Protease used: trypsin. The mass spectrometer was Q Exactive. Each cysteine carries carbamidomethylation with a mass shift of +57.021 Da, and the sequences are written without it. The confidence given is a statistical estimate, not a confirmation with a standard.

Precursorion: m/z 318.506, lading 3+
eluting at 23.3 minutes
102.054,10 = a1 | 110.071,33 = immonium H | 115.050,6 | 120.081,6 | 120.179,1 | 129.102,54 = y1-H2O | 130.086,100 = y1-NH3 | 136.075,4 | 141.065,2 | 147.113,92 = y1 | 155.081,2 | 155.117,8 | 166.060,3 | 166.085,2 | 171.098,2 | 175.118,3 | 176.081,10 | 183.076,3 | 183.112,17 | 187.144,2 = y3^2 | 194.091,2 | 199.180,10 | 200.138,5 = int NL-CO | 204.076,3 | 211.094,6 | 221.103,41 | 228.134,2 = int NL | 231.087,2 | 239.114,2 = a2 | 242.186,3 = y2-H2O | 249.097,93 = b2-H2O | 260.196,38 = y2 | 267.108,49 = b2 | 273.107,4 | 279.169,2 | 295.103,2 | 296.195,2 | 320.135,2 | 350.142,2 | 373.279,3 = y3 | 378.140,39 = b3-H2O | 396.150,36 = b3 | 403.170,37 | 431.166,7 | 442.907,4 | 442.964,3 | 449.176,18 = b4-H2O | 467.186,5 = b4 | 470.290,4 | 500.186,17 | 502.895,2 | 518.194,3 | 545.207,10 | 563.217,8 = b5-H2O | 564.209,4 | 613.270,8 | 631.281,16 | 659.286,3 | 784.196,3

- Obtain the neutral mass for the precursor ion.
  The expression (m/z − 1.00728) × 3 evaluates to 952.496 Da.

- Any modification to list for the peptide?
  None.

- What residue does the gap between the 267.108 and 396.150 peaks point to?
  Spacing 129.042 -> glutamate (E), residue mass 129.043.

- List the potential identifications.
  EHEANLIK
Posterior probability: 0.99

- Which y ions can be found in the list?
  y1, y2 and y3.

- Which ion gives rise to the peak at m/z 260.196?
  m/z 260.196 is y2: the last 2 residues (IK), charge 1+.

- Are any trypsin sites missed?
  Count: 0.

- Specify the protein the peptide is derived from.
  Glutamate dehydrogenase (gluD, A0A0B7GUB4, Treponema phagedenis), residues 307 to 314; number of other genes with the same peptide: 1.